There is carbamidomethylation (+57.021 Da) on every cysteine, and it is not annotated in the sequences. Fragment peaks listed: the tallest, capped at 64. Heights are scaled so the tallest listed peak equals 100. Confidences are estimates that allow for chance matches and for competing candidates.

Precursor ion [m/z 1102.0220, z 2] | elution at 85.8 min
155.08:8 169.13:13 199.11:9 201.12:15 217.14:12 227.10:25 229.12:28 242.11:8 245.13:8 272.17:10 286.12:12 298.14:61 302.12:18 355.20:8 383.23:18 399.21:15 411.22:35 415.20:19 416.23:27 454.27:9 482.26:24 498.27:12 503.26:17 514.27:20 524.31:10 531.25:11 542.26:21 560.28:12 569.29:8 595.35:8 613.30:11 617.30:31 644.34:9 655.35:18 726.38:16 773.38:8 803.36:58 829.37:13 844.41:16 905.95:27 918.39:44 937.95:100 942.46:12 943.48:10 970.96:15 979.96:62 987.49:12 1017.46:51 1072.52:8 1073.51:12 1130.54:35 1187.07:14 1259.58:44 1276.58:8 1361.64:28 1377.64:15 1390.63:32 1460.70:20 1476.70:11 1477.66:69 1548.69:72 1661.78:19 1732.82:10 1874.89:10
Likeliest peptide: LMPEAIASMEIVDGEGGPGSSR 99%
Chemical formula: C91H151N25O34S2; Explained intensity: 58%; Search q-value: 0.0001
Peak identities:
y5 503.26
y6 560.28
y7 617.30
y9 803.36
y10 918.39
y11 1017.46
y12 1130.54
y13 1259.58
y14 1390.63
y15 1477.66
y16 1548.69
y17 1661.78
y18 1732.82
y20²⁺ 979.96
b2 245.13
b5 542.26
b6 655.35
b7 726.38
y20-H2O²⁺ 970.96
a2 217.14
a5 514.27
int. GP 155.08
int. PE-CO 199.11
int. PE 227.10
int. PGS 242.11
int. PEA 298.14
int. PEAI 411.22
int. PEAIAS 569.29
Apparently also in the isolation window: EVVPGMIVTGM[+15.9949]EVAEIDGSPR/2 at m/z 1101.55, with b2 229.12, y2 272.17, y4 416.23, b5 482.26, y5 531.25, b6 613.30, y6 644.34, y7 773.38, y8 844.41, y9 943.48, y10 1072.52, y12 1276.58, y13 1377.64, y14 1476.70, y18 1874.89

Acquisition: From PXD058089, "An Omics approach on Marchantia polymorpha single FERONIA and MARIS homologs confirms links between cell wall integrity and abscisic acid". Material from Marchantia polymorpha was analysed. Sample conditions: run type: fraction series; material: thallus with rhizoids; pooled conditions: Tak-1, Tak-2, Mpfer-1, Mpmri-1; extract: strong cation exchange fractionation; fraction: SCX fraction 5. enzyme=trypsin. Fragmentation: HCD; instrument: Q Exactive Plus.